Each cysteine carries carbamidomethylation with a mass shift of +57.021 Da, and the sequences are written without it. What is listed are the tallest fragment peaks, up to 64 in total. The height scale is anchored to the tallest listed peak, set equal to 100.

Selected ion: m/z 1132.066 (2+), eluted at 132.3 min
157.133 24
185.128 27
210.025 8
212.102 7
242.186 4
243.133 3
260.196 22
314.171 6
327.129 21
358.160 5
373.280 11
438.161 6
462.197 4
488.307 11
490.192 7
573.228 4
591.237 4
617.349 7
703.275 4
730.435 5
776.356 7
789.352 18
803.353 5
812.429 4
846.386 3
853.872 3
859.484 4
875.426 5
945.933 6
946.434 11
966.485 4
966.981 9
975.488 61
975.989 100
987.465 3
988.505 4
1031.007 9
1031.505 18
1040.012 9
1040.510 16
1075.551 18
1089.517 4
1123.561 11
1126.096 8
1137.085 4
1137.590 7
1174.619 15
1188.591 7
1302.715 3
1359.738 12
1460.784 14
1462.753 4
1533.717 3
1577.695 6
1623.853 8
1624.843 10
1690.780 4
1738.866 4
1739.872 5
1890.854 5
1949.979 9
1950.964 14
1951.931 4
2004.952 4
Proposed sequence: AIEPNDYTGKVSEEIEDIIK
Match probability: 0.99
Modified residues: none
Chemical formula: C99H159N23O37
Theoretical neutral mass: 2262.1267 Da
Cleavages seen: 15 of 19
Protein: Gamma-glutamylcyclotransferase (GGCT, O75223)
Residues: 162-181
Taxon: Homo sapiens
Peak labels:
157.133 24 a2
185.128 27 b2
210.025 8 unassigned
212.102 7 int. PN
242.186 4 y2-H2O
243.133 3 int. IE
260.196 22 y2
314.171 6 b3
327.129 21 int. PND
358.160 5 int. IED
373.280 11 y3
438.161 6 unassigned
462.197 4 unassigned
488.307 11 y4
490.192 7 int. PNDY
573.228 4 unassigned
591.237 4 int. PNDYT
617.349 7 y5
703.275 4 unassigned
730.435 5 y6
776.356 7 unassigned
789.352 18 unassigned
803.353 5 b7
812.429 4 y14(2+)
846.386 3 unassigned
853.872 3 unassigned
859.484 4 y7
875.426 5 unassigned
945.933 6 b17(2+)
946.434 11 b17(2+) M+1
966.485 4 y17-H2O(2+)
966.981 9 y17-NH3(2+)
975.488 61 y17(2+)
975.989 100 y17(2+) M+1
987.465 3 unassigned
988.505 4 unassigned
1031.007 9 y18-H2O(2+)
1031.505 18 y18-NH3(2+)
1040.012 9 y18(2+)
1040.510 16 y18(2+) M+1
1075.551 18 y9
1089.517 4 b10
1123.561 11 precursor-NH3(2+)
1126.096 8 unassigned
1137.085 4 unassigned
1137.590 7 unassigned
1174.619 15 y10
1188.591 7 b11
1302.715 3 y11
1359.738 12 y12
1460.784 14 y13
1462.753 4 unassigned
1533.717 3 b14
1577.695 6 unassigned
1623.853 8 y14
1624.843 10 y14 M+1
1690.780 4 unassigned
1738.866 4 y15
1739.872 5 y15 M+1
1890.854 5 b17
1949.979 9 y17
1950.964 14 unassigned
1951.931 4 unassigned
2004.952 4 unassigned

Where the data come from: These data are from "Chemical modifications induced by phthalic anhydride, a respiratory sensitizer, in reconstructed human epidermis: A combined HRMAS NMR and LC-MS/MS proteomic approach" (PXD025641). Derived from Homo sapiens. Sample conditions: material: reconstructed human epidermis. Cleaved with trypsin. MS/MS acquired on Q Exactive HF.